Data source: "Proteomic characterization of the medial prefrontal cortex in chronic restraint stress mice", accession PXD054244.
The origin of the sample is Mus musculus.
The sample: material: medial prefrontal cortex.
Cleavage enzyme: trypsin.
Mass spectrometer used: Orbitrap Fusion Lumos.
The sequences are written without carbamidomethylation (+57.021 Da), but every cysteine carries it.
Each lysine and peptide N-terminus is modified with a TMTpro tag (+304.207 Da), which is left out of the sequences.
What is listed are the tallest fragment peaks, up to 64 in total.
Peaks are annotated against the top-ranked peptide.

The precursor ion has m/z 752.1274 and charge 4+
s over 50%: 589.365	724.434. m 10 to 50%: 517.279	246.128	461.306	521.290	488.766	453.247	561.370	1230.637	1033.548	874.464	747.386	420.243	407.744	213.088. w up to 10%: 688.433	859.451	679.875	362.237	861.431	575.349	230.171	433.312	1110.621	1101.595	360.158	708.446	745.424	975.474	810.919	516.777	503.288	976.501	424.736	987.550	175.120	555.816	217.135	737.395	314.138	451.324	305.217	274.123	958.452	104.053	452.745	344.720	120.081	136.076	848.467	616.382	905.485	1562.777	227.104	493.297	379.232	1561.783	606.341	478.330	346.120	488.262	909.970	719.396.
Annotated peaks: y1 +R at 175.120, y6 at 1110.621, y6(2+) at 555.816, y7(2+) +T at 606.341, y8(2+) +F at 679.875, y9(2+) +D at 737.395, y10(2+) +F at 810.919, y11(2+) +P at 859.451, y12(2+) +T at 909.970, b1 +D at 420.243, b2 +T at 521.290, b4 +PE at 747.386, b5 +N at 861.431, b6 +N at 975.474, b6-NH3 at 958.452, a2 at 493.297, a4 at 719.396, PDT internal at 314.138, PFD internal at 360.158, imm F at 120.081, imm Y at 136.076, cleaved tag at 305.217
Call: DTPENNPDTPFDFTPENYKR
P(correct): 0.99
Alternative assignments: none
Modified residues: only the fixed ones; Formula: C121[13C]14H199N29[15N]4O44; Calculated monoisotopic mass: 3004.4700 Da; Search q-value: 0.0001; Order taken from the database: P3-E4, P7-D8, P15-K19